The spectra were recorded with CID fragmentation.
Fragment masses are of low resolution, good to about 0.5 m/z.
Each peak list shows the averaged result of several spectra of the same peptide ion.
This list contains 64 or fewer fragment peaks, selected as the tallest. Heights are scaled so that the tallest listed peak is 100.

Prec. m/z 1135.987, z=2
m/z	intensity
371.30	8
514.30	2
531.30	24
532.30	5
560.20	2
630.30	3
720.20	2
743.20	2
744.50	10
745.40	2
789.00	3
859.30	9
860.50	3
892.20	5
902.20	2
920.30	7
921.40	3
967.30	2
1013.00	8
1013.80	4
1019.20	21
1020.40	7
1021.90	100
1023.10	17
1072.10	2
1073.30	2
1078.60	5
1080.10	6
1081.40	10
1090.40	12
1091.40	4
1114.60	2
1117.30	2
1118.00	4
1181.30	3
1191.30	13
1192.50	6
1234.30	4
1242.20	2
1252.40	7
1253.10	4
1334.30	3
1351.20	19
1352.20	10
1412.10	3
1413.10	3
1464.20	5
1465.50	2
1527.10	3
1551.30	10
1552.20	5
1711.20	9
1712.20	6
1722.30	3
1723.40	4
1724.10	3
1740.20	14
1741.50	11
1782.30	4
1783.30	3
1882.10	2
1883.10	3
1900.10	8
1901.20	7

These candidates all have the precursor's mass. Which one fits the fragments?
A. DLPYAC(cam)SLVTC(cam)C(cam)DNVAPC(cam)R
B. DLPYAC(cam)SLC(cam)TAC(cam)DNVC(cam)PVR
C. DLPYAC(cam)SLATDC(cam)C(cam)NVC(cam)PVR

B, that is, DLPYAC(cam)SLC(cam)TAC(cam)DNVC(cam)PVR.

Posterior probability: 0.99
Fragment matches: 1021.90 [y17^2] | 531.30 [y4] | 1019.20 [y8] | 1351.20 [y11] | 1191.30 [y10] | 1090.40 [y9] | 1352.20 [y11 M+1] | 1551.30 [y13] | 744.50 [y6] | 859.30 [y7] | 371.30 [y3] | 1013.00 [y17-H2O^2] | 1252.40 [b11] | 920.30 [b8] | 1192.50 [y10 M+1] | 1078.60 [y18^2] | 1552.20 [y13 M+1] | 1091.40 [y9 M+1] | 1234.30 [b11-H2O] | 630.30 [y5] | 1181.30 [b10] | 1334.30 [y11-NH3] | 921.40 [b8 M+1] | 560.20 [b5] | 720.20 [b6] | 902.20 [b8-H2O] | 745.40 [y6 M+1] | 1073.30 [y9-NH3]